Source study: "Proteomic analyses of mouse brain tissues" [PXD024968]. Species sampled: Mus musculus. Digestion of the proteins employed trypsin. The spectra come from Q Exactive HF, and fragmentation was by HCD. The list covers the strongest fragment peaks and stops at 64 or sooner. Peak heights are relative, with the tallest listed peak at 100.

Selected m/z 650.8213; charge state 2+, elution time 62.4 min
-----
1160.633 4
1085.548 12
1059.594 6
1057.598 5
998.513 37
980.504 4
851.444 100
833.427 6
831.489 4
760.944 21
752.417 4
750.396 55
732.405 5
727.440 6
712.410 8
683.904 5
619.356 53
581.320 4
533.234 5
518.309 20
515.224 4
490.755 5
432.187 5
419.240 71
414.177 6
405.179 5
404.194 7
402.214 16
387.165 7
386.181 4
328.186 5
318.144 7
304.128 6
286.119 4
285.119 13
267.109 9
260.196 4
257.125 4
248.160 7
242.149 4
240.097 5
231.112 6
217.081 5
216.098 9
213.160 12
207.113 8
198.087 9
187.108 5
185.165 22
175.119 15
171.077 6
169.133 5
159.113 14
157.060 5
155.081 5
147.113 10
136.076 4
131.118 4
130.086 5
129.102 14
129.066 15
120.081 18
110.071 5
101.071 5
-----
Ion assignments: {"175.12": "y1", "419.24": "y3", "518.31": "y4", "619.36": "y5", "750.40": "y6", "851.44": "y7", "998.51": "y8", "1085.55": "y9", "129.07": "b2", "216.10": "b3", "402.21": "y3-NH3", "833.43": "y7-H2O", "980.50": "y8-H2O", "490.76": "y8-H2O++", "198.09": "b3-H2O", "285.12": "b4-H2O", "432.19": "b5-H2O", "533.23": "b6-H2O", "101.07": "a2", "120.08": "immonium F"}
Peptide call: AGSSFTMTVPFR 99%
Elemental formula: C58H89N15O17S
Precursor mass error: -0.1 ppm
Backbone bonds with an ion: 9 of 11
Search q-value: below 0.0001
Organism: Mus musculus